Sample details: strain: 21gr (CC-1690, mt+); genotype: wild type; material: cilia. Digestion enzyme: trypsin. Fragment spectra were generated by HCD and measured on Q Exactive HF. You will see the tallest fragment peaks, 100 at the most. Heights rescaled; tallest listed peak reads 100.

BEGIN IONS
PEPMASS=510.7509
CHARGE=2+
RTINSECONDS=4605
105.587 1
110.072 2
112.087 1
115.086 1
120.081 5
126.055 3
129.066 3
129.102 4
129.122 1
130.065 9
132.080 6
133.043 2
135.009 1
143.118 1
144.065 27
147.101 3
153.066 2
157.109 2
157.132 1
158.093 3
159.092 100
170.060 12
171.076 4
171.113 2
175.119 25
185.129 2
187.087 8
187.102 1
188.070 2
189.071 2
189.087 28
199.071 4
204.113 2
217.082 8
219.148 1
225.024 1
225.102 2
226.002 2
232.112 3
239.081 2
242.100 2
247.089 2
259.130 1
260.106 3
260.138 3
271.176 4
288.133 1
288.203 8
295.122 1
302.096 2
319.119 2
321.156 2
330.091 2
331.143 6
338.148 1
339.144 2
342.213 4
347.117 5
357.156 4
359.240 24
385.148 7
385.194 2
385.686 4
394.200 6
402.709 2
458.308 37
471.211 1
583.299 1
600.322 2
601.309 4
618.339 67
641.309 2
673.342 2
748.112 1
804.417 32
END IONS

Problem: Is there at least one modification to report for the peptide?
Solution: Yes, it carries carbamidomethylation on C4.

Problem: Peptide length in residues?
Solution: 8 residues.

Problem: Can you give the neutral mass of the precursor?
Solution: 1019.487 Da, the result of (m/z minus 1.00728) times 2.

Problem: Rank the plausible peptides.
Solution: DTWC[+57.0215]VALR
Estimated confidence: 99%
Next best: none close

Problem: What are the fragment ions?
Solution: 159.092 -> immonium W | 618.339 -> y5 | 458.308 -> y4 | 804.417 -> y6 | 189.087 -> a2 | 175.119 -> y1 | 359.240 -> y3 | 217.082 -> b2 | 288.203 -> y2 | 385.148 -> b3-18 | 331.143 -> internal C[+57.0215]VA | 394.200 -> y6-17^2+ | 347.117 -> internal WC[+57.0215] | 342.213 -> y3-17 | 199.071 -> b2-18 | 601.309 -> y5-17 | 271.176 -> y2-17 | 232.112 -> internal C[+57.0215]V-28 | 260.106 -> internal C[+57.0215]V | 260.138 -> internal TW-28 | 158.093 -> y1-17 | 133.043 -> immonium C(cam) | 185.129 -> internal AL | 157.109 -> y1-18 | 402.709 -> y6^2+ | 171.113 -> internal VA | 288.133 -> internal TW | 112.087 -> immonium R-17 | 157.132 -> internal AL-28 | 143.118 -> internal VA-28